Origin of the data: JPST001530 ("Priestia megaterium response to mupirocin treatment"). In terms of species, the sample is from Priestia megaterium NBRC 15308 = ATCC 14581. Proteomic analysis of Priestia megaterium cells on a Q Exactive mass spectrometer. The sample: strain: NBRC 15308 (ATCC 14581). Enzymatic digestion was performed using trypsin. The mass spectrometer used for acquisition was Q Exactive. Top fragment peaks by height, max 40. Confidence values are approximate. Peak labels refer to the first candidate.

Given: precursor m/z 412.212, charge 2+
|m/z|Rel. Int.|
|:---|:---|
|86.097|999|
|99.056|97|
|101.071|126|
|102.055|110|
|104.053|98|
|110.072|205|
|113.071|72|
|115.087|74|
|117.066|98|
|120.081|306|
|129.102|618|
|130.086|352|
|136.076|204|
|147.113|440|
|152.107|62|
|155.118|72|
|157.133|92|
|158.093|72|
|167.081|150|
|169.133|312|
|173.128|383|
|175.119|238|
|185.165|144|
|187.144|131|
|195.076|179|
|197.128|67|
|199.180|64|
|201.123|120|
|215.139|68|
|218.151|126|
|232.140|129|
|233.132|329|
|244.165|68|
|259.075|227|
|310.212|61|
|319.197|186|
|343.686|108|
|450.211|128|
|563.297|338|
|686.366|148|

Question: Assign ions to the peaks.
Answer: 175.119 (y1 +R), 450.211 (y4 +ATC), 563.297 (y5 +L), 158.093 (y1-NH3), 197.128 (b2-CH4SO), 310.212 (b3-CH4SO), 233.132 (a2), 86.097 (L/I immonium), 104.053 (M immonium)

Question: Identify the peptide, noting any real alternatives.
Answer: M(ox)ILATCR
Chance of being right: 98%

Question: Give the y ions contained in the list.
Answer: y1, y4 and y5.

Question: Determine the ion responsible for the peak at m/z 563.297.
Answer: The ion y5 gives the peak at m/z 563.297; it corresponds to the last 5 residues (LATCR), charge 1+.